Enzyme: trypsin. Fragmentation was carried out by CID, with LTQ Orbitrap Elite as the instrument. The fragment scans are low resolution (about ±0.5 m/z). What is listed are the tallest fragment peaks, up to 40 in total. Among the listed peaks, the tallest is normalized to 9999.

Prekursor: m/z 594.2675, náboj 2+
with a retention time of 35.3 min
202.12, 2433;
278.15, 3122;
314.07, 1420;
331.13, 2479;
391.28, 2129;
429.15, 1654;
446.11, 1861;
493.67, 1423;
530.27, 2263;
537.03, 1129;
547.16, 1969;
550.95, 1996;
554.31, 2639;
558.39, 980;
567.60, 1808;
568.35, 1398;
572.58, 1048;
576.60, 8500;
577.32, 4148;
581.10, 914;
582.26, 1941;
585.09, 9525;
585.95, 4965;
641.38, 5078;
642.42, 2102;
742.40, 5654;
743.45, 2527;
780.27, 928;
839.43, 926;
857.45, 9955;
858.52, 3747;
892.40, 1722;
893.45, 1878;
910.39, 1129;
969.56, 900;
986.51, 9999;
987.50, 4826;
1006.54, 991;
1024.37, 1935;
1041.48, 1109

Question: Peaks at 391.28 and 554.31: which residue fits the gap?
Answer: gap=163.03; residue=tyrosine (Y); residue mass=163.06

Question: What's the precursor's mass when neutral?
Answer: A neutral mass of 1186.520 Da follows from (m/z − 1.00728) × 2.

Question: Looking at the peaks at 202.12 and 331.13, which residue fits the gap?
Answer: Spacing 129.01 -> glutamate (E), residue mass 129.04.

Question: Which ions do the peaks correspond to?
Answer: 278.15 y(2) +MK, 391.28 y(3) +I, 554.31 y(4) +Y, 641.38 y(5) +S, 742.40 y(6) +T, 857.45 y(7) +D, 986.51 y(8) +E, 493.67 y(8)^2+, 550.95 y(9)^2+ +N, 202.12 b(2) +SN, 331.13 b(3) +E, 446.11 b(4) +D, 547.16 b(5) +T, 910.39 b(8) +SYI, 1041.48 b(9) +M, 839.43 y(7)-18, 314.07 b(3)-17, 429.15 b(4)-17, 530.27 b(5)-17, 780.27 b(7)-17, 892.40 b(8)-18, 893.45 b(8)-17, 1024.37 b(9)-17, 585.09 prec-18^2+, 642.42 y(5) iso1, 743.45 y(6) iso1, 858.52 y(7) iso1, 987.50 y(8) iso1

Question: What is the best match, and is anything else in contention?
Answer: SNEDTSYIMK
Match probability: 99%

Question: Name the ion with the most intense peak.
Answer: The annotation at m/z 986.51 is y(8), which stands for the last 8 residues (EDTSYIMK), charge 1+.

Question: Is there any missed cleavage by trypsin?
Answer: The peptide contains none.

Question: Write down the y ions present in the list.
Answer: y2, y3, y4, y5, y6, y7, y8 and y9.

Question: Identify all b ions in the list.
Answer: b2, b3, b4, b5, b8 and b9.